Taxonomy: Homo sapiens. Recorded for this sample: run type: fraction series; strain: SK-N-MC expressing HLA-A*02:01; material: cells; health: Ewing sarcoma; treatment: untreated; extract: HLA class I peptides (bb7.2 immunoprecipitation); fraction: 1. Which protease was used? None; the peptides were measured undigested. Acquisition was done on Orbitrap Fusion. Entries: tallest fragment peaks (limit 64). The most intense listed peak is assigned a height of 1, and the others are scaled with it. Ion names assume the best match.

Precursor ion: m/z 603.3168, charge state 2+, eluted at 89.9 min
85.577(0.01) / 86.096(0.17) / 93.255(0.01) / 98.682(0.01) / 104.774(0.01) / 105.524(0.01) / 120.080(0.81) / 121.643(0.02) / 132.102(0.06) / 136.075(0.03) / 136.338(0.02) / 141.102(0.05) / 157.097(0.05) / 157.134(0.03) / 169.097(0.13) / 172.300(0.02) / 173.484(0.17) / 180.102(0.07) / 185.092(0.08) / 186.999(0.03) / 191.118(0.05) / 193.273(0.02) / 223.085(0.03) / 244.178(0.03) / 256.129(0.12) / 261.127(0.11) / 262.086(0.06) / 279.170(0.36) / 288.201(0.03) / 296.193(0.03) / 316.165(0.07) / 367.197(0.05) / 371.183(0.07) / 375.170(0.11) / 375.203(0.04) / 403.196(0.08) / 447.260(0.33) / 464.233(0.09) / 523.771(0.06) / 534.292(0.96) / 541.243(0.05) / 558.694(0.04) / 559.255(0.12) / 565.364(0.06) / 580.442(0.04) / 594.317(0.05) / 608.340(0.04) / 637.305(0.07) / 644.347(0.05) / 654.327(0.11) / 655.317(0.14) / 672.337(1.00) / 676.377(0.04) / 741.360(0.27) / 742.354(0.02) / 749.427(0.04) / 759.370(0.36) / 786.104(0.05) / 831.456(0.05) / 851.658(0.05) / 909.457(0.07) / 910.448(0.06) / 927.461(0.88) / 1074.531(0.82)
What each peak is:
| m/z | ion |
|---|---|
| 86.096 | immonium L/I |
| 120.080 | immonium F |
| 132.102 | y1 |
| 141.102 | internal PA-CO |
| 157.097 | internal PS-CO |
| 169.097 | internal PA |
| 185.092 | internal PS |
| 256.129 | internal SPA |
| 261.127 | b2 |
| 262.086 | internal M(ox)N |
| 279.170 | y2 |
| 316.165 | internal PAF |
| 375.170 | b3 |
| 403.196 | internal SPAF |
| 447.260 | y4 |
| 534.292 | y5 |
| 541.243 | b5-H2O |
| 559.255 | b5 |
| 608.340 | b6-CH4SO |
| 644.347 | a6 |
| 654.327 | b6-H2O |
| 655.317 | b6-NH3 |
| 672.337 | b6 |
| 741.360 | b7-H2O |
| 759.370 | b7 |
| 831.456 | y8 |
| 909.457 | b9-H2O |
| 927.461 | b9 |
| 1074.531 | b10 |
Proposed sequence: LM(ox)NPSISPAFL
Confidence in the match: 99%
Modifications: oxidation on M2
Molecular formula: C55H88N12O16S
Theoretical neutral mass: 1204.6162 Da
Precursor error: +2.4 ppm
Share of listed intensity explained: 84%
Neutral mass: 1204.619 Da
Stretches of unproven order: L1-M2, P4-S5, P8-A9